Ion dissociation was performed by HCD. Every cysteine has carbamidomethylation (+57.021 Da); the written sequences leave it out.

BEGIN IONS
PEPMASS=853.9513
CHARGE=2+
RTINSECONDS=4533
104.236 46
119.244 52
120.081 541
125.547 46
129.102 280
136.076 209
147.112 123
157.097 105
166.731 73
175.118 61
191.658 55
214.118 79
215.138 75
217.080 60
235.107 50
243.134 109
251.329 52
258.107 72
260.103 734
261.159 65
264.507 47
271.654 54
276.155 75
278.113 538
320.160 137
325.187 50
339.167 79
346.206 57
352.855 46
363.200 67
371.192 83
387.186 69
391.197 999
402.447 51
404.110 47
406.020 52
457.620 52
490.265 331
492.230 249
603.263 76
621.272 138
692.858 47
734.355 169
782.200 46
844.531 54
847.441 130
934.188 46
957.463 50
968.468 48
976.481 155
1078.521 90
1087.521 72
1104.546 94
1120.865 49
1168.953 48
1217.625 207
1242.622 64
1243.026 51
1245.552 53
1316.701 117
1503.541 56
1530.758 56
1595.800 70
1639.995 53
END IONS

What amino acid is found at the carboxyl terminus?
K = lysine.

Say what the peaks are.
[(147.11, "y1 +K"), (276.16, "y2 +E"), (492.23, "y4 +SE"), (621.27, "y5 +E"), (734.36, "y6 +L"), (847.44, "y7 +I"), (976.48, "y8 +E"), (1104.55, "y9 +Q"), (1217.63, "y10 +L"), (1316.70, "y11 +V"), (278.11, "b2 +[+43.0058]-SF"), (391.20, "b3 +L"), (490.27, "b4 +V"), (129.10, "y1-H2O"), (387.19, "y3-H2O"), (603.26, "y5-H2O"), (1087.52, "y9-NH3"), (260.10, "b2-H2O"), (363.20, "a3"), (215.14, "internal-EI-CO"), (217.08, "internal-ES"), (243.13, "internal-EI"), (258.11, "internal-QE"), (261.16, "internal-FL"), (371.19, "internal-LQE"), (120.08, "Imm-F")]

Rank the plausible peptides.
[+43.0058]-SFLVLQEILESEEK
P(correct): 99%

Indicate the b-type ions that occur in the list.
b2, b3 and b4.

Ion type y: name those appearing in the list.
y1, y2, y4, y5, y6, y7, y8, y9, y10 and y11.